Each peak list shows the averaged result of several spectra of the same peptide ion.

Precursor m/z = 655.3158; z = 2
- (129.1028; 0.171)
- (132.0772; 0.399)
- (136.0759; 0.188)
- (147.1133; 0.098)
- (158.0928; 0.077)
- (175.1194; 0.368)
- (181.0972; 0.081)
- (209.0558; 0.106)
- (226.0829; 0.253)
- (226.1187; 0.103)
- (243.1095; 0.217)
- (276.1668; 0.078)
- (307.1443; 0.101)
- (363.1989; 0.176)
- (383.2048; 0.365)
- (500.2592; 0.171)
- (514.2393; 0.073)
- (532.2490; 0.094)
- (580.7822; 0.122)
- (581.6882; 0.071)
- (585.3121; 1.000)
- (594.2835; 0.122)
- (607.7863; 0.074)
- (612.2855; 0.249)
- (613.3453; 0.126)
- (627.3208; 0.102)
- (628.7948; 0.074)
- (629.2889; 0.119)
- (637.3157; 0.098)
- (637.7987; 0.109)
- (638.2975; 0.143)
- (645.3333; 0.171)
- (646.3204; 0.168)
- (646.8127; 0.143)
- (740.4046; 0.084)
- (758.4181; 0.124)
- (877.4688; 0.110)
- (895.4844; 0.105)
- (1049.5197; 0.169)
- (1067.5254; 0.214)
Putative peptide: NQGDHLL(diox)HSTR (99%)
Mods: dioxidation on L7 | Calculated monoisotopic mass: 1308.6171 Da | Intensity explained: 35% | Bond coverage: 8 of 10
Ion assignments: 158.09 (y1-NH3) | 175.12 (y1) | 226.08 (b2-NH3) | 243.11 (b2) | 276.17 (y2) | 363.20 (y3) | 500.26 (y4) | 627.32 (y5-H2O) | 645.33 (y5) | 740.40 (y6-H2O) | 758.42 (y6) | 877.47 (y7-H2O) | 895.48 (y7) | 1049.52 (y9-H2O) | 1067.53 (y9)

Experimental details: Sampled organism(s): Escherichia coli. The peptide ions were fragmented by HCD.